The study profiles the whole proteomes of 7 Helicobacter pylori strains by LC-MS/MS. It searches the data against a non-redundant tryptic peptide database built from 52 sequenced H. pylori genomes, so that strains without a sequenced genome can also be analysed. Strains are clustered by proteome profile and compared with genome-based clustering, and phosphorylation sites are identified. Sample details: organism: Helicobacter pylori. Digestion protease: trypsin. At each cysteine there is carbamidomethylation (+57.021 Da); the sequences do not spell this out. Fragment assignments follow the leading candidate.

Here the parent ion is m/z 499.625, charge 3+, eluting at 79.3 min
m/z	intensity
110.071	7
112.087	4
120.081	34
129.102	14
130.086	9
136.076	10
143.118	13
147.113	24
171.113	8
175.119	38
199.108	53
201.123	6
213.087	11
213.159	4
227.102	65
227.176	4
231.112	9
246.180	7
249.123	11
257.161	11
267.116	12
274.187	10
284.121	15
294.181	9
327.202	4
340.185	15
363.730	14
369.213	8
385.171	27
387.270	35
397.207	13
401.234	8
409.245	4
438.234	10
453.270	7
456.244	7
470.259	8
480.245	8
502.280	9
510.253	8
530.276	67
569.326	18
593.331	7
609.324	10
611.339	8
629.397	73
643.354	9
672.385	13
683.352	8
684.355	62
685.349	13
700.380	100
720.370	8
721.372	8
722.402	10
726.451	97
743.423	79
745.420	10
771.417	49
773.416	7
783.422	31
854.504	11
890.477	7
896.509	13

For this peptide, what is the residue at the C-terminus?
Arginine (R).

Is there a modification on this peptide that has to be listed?
No, there is none to report.

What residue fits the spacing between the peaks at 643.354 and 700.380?
The distance between the peaks is 57.026, which fits the residue mass of glycine (G), 57.021.

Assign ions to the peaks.
y1 +R (175.119), y2 +V (274.187), y3 +I (387.270), y5 +EI (629.397), y6 +P (726.451), y6++ (363.730), y8 +GA (854.504), b3 +RLM (401.234), b3++ (201.123), b4 +E (530.276), b5 +L (643.354), b6 +G (700.380), b7 +A (771.417), y2-NH3 (257.161), b6-NH3 (683.352), a4 (502.280), a6 (672.385), a7 (743.423), internal LG-CO (143.118), internal LG (171.113), internal PE-CO (199.108), internal IV (213.159), internal PE (227.102), internal II (227.176), internal PEI (340.185), internal PEII (453.270), R-NH3 immonium (112.087)

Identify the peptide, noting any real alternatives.
RLMELGAPEIIVR, high, 99%

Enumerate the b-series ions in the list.
b3, b4, b5, b6 and b7.

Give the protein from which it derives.
Bifunctional DNA-directed RNA polymerase subunit beta-beta' (rpoBC, O25806, Helicobacter pylori), residues 1670 to 1682.

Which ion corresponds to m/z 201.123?
Peak m/z 201.123 -> b3++: the first 3 residues (RLM), charge 2+.